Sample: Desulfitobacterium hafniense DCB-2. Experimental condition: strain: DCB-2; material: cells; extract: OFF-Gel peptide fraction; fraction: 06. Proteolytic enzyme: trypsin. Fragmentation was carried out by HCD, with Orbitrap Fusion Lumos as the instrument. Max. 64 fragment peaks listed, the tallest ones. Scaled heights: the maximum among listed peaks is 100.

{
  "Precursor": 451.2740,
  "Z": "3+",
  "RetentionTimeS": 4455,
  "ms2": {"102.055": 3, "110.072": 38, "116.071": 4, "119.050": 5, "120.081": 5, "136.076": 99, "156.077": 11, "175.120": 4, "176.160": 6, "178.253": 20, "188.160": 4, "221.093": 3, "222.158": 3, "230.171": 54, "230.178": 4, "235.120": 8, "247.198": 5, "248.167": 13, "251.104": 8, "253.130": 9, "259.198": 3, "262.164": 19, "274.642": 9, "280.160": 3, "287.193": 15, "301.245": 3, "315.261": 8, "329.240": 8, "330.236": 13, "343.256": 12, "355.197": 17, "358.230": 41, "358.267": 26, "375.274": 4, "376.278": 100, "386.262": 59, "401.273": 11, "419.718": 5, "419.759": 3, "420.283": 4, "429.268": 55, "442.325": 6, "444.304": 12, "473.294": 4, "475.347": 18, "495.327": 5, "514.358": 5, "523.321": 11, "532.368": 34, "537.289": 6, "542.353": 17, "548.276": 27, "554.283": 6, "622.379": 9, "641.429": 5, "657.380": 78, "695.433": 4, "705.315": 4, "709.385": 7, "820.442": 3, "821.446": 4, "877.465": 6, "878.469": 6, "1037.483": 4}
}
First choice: (tmt)-QALDYGVK(tmt) (near certain)
Theoretical neutral mass: 1350.7913 Da; Precursor mass error: +6.6 ppm; Explained intensity: 57%; Bond coverage: 7 of 7; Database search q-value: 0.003; Source protein: Phosphoribosylglycinamide formyltransferase (purN, B8FP04); Protein's organism: Desulfitobacterium hafniense; Stretches of unproven order: none
Explained peaks:
y1+	376.28
Imm-Y	136.08
b4+	657.38
b2+	429.27
tag ion	230.17
b1+	358.23
y3+	532.37
y1-H2O+	358.27
y2+	475.35
b3+	542.35
a1+	330.24
a2+	401.27
b6+ isotope	878.47
b6+	877.47
a3+	514.36
y4+	695.43
internal-YG	221.09
b5+	820.44